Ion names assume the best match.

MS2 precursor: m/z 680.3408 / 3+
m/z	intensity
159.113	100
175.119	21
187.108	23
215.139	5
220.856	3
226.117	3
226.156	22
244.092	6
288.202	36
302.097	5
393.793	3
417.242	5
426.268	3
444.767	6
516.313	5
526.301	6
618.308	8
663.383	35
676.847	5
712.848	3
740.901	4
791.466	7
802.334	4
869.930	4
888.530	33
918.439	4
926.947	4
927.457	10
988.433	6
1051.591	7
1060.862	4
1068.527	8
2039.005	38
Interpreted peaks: 175.119 -> y(1) +R, 288.202 -> y(2) +L, 417.242 -> y(3) +E, 516.313 -> y(4) +V, 663.383 -> y(5) +F, 791.466 -> y(6) +K, 888.530 -> y(7) +P, 444.767 -> y(7)++, 1051.591 -> y(8) +Y, 526.301 -> y(8)++, 676.847 -> y(11)++ +DAD, 740.901 -> y(12)++ +K, 869.930 -> y(14)++ +EE, 926.947 -> y(15)++ +N, 618.308 -> y(15)+++, 187.108 -> b(2) +SV, 988.433 -> b(9), 918.439 -> y(15)-NH3++, 159.113 -> a(2), 2039.005 -> p, 226.156 -> internal PK, 244.092 -> internal NE, 302.097 -> internal DAD
Best match: SVNEEKDADYPKFVELR
Probability correct: 0.99
PTMs: none
Chemical formula: C90H139N23O31
Theoretical neutral mass: 2038.0007 Da
Precursor error: -0.1 ppm
Explained intensity: 89%
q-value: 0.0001
From protein: Uncharacterized protein (NVIE_007860, A0A060HI81)
Species: Nitrososphaera viennensis
Precursor neutral mass: 2038.001 Da

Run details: Source organism: Nitrososphaera viennensis EN76. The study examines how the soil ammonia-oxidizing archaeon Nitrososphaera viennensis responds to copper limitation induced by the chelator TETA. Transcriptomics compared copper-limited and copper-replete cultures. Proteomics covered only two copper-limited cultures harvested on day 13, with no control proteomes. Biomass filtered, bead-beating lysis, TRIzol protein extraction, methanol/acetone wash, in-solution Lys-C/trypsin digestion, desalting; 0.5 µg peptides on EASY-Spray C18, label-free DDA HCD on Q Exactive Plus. Conditions of this sample: strain: EN76; material: cells; treatment: copper limitation (TETA chelator); time: 13 days; extract: TRIzol protein extract. enzyme=trypsin. MS used: Q Exactive Plus. These are deconvoluted peaks, so an ion of higher charge, the precursor included, can appear at its 1+ m/z.